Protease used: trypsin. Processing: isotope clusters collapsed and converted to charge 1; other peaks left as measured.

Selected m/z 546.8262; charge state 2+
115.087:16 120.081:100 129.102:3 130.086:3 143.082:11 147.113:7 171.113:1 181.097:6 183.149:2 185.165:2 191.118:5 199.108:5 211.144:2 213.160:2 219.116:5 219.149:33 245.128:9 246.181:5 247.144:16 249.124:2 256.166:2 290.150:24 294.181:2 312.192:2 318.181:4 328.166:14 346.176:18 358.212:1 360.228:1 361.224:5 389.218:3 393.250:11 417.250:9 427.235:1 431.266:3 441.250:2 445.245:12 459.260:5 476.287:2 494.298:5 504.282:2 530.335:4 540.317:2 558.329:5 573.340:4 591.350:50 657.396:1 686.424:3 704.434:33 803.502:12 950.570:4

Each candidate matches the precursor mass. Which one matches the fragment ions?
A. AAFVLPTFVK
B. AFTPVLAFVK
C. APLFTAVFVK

A, sequence AAFVLPTFVK.

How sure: very high
Identified fragments: 115.087 [a2], 120.081 [immonium F], 129.102 [y1-H2O], 130.086 [y1-NH3], 143.082 [b2], 147.113 [y1], 171.113 [int PT-CO], 181.097 [int PT-H2O], 183.149 [int LP-CO], 185.165 [int VL-CO], 199.108 [int PT], 211.144 [int LP], 213.160 [int VL], 219.149 [int FV-CO], 246.181 [y2], 247.144 [int FV], 249.124 [int TF], 290.150 [b3], 294.181 [int LPT-H2O], 312.192 [int LPT], 318.181 [int AFV], 328.166 [int PTF-H2O], 346.176 [int PTF], 360.228 [int FVL], 361.224 [a4], 389.218 [b4], 393.250 [y3], 431.266 [int AFVL], 445.245 [int PTFV], 459.260 [int LPTF], 476.287 [y4-H2O], 494.298 [y4], 573.340 [y5-H2O], 591.350 [y5], 686.424 [y6-H2O], 704.434 [y6], 803.502 [y7], 950.570 [y8]